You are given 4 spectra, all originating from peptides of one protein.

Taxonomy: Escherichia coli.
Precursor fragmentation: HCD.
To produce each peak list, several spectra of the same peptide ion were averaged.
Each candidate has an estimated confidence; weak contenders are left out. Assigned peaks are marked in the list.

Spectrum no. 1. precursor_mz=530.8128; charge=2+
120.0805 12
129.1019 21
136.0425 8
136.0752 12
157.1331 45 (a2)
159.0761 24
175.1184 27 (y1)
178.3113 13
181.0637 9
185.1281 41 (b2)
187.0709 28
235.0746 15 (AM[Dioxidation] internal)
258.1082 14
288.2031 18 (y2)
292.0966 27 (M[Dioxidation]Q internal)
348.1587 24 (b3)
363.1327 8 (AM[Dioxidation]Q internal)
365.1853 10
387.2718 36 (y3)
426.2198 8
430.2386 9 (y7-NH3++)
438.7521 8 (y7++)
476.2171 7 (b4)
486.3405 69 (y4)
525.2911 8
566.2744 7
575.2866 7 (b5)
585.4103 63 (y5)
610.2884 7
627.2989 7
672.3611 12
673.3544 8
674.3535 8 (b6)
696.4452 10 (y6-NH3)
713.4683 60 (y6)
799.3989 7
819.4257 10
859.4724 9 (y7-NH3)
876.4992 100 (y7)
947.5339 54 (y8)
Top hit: LAM[Dioxidation]QVVVLR 0.99

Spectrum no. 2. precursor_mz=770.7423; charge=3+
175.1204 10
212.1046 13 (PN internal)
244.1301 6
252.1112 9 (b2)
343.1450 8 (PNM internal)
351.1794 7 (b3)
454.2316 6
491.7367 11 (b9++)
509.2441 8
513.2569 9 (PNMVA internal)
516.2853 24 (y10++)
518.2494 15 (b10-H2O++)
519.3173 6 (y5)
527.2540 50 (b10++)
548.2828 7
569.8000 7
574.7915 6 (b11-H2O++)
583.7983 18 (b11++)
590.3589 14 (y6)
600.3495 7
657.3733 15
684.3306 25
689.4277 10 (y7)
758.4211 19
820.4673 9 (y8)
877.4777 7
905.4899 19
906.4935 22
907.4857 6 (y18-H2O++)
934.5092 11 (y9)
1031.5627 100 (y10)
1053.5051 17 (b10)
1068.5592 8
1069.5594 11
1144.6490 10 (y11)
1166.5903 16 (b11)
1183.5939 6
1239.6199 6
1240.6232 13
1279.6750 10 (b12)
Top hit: [Carbamyl]-AHVKGESTEALLPNMVATSLAK 0.99

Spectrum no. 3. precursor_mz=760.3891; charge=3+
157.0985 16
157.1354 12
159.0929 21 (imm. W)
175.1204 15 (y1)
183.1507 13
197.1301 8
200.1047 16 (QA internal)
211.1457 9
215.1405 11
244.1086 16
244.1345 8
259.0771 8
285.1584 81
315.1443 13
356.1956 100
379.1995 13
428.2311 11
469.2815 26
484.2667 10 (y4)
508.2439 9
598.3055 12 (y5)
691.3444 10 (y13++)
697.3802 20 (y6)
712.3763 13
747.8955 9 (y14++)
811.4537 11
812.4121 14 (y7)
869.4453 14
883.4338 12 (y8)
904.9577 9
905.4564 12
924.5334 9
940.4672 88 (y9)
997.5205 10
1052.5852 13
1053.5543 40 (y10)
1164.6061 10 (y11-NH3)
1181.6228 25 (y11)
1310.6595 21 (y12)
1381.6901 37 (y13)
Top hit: IQALAGW[Nitro]IAEQIGADVNHATR 0.99

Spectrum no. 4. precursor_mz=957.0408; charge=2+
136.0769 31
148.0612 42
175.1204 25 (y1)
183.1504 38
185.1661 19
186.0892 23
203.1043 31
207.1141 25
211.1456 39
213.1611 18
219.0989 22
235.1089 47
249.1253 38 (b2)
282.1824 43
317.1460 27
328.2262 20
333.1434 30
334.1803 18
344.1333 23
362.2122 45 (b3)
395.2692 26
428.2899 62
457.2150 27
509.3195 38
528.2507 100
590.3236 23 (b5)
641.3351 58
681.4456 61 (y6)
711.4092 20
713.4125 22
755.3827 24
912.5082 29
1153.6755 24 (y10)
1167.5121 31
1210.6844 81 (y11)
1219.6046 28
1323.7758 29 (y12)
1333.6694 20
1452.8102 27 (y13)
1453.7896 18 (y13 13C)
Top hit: TFLVEIGTEELPPKALR 0.99

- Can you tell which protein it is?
  Glycine--tRNA ligase beta subunit (glyS, P00961).

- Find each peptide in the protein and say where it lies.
  TFLVEIGTEELPPKALR (5-21), AHVKGESTEALLPNMVATSLAK (120-141), IQALAGWIAEQIGADVNHATR (368-388), LAMQVVVLR (614-622).

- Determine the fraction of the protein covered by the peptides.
  10% of the sequence (69 out of 689 residues).